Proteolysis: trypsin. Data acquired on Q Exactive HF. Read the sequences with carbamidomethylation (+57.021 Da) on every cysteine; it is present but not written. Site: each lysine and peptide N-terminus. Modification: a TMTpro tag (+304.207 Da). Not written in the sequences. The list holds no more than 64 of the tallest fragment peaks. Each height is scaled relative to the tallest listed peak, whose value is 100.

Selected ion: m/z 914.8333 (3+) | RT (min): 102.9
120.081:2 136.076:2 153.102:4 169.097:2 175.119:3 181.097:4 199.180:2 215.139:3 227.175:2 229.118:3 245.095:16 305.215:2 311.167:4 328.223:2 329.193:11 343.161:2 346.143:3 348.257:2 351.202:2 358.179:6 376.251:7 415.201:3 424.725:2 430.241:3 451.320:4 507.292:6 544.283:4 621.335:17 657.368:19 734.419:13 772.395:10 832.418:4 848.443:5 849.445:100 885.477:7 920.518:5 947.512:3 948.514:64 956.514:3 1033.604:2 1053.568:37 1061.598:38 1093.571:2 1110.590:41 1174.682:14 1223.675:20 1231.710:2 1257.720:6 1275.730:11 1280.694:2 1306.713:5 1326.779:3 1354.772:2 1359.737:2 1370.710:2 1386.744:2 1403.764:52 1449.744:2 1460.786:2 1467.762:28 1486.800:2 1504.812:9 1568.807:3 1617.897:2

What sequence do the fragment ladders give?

Precursor neutral mass is 2741.478 Da (m/z 914.8333, charge state 3+).

In the y series, reading runs from the C-terminus and begins at water plus a proton (19.018):
y1 175.119: +156.101 = R
y3 329.193: +154.074 = a gap that may be G + P (this step gives no order)
y4 430.241: +101.048 = T
y5 544.283: +114.042 = N
y6 657.368: +113.085 = L/I
y7 772.395: +115.027 = D
y8 885.477: +113.082 = L/I
y9 956.514: +71.037 = A
y10 1053.568: +97.054 = P
y11 1110.590: +57.022 = G
y12 1223.675: +113.085 = L/I
y13 1370.710: +147.035 = M(+15.99)
y14 1467.762: +97.052 = P
y15 1568.807: +101.045 = T
Delta (MH+ - last y): 1173.68 = an unassigned stretch

Starting from a proton (1.007), the b series reads from the N-terminus:
b1 376.251: +375.244 = A with the terminal +304.21
b2 507.292: +131.041 = M
b3 621.335: +114.043 = N
b4 734.419: +113.084 = L/I
b5 849.445: +115.026 = D
b6 948.514: +99.069 = V
b7 1061.598: +113.084 = L/I
b8 1174.682: +113.084 = L/I
b9 1275.730: +101.048 = T

So far the sequence reads AMNLDVLLTPM[+15.9949]LGPALDLNT<gap 154.074>R, with masses in place of the unread parts. L is written for L/I.

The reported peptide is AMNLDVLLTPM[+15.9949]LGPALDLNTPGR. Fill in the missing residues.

154.074: PG, 154.074 by calculation
Calculated mass 2741.478 Da; observed 2741.478 Da.

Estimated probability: 99%
Peak assignments: b(5) 849.445; b(6) 948.514; y(14)-CH4SO 1403.764; y(11) 1110.590; b(7) 1061.598; y(10) 1053.568; y(14) 1467.762; y(12) 1223.675; y(6) 657.368; b(3) 621.335; int. PM[+15.9949] 245.095; b(8) 1174.682; b(4) 734.419; y(3) 329.193; b(9) 1275.730; y(7) 772.395; y(15)-CH4SO 1504.812; y(8) 885.477; b(1) 376.251; b(2) 507.292; int. PM[+15.9949]L 358.179; b(9)-H2O 1257.720; y(13)-CH4SO 1306.713; a(6) 920.518; b(5)-NH3 832.418; y(5) 544.283; int. PM[+15.9949]LG 415.201; y(9) 956.514; y(15) 1568.807; int. LT 215.139; int. TPM[+15.9949] 346.143; int. LD 229.118; y(4) 430.241; y(1) 175.119; y(13) 1370.710; b(10)-H2O 1354.772; a(1) 348.257; y(16)-CH4SO 1617.897; a(7) 1033.604; int. NLD 343.161; int. PA 169.097; int. LL 227.175; y(11)-NH3 1093.571; int. LL-CO 199.180; y(14)-H2O 1449.744; int. LLT 328.223; whole tag 305.215